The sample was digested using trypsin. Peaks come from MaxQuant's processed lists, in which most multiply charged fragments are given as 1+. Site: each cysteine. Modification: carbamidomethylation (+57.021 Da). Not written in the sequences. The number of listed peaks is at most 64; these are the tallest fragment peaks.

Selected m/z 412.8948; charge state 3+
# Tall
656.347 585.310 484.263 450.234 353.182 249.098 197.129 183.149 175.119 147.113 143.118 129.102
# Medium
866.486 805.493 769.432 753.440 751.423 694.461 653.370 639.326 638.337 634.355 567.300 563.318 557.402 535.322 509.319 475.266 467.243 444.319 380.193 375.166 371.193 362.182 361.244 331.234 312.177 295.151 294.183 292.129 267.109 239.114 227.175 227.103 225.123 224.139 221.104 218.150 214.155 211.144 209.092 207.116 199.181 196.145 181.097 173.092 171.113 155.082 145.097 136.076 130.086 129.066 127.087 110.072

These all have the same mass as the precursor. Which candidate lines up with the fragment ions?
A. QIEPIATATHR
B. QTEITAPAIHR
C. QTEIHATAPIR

Selected: A, QIEPIATATHR.

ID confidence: 99%
What each peak is:
immonium H	110.072
int AT-CO	145.097
int AT-H2O	155.082
int AT	173.092
y1	175.119
int PI-CO	183.149
y3++	207.116
int EP-H2O	209.092
int PI	211.144
a2	214.155
int TH-H2O	221.104
b2-H2O	224.139
b2-NH3	225.123
int EP	227.103
int TH	239.114
y2-NH3	295.151
y2	312.177
b3-H2O	353.182
b3	371.193
b4-H2O	450.234
y4	484.263
b5-H2O	563.318
y5-H2O	567.300
y5	585.310
b6-H2O	634.355
y6-H2O	638.337
y6-NH3	639.326
y6	656.347
y7-H2O	751.423
y7	769.432
y8	866.486